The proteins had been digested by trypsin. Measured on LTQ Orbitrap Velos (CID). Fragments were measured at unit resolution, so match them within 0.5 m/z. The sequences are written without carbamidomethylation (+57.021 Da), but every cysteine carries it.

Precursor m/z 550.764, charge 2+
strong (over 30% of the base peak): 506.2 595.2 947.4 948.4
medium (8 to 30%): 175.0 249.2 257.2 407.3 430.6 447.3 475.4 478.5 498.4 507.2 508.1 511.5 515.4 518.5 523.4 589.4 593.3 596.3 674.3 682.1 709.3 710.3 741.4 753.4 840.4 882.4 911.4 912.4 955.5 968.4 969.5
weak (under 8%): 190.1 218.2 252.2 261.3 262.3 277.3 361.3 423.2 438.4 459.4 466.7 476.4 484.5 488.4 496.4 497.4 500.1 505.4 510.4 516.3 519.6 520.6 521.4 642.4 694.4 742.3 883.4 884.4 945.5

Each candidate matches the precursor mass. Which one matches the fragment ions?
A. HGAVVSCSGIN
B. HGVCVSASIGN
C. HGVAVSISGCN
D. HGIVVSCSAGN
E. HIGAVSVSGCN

Option D: HGIVVSCSAGN. Matched b and y ions per candidate: 2 for A, 5 for B, 2 for C, 13 for D and 3 for E.

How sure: 99%
Fragment matches: y2 (190.1) | b4 (407.3) | b5-H2O (488.4) | b5 (506.2) | b5 isotope (507.2) | y5 (508.1) | b6 (593.3) | y6 (595.2) | y6 isotope (596.3) | y7 (694.4) | b7 (753.4) | b8 (840.4) | b9 (911.4) | b9 isotope (912.4) | y10-H2O (945.5) | b10 (968.4) | b10 isotope (969.5)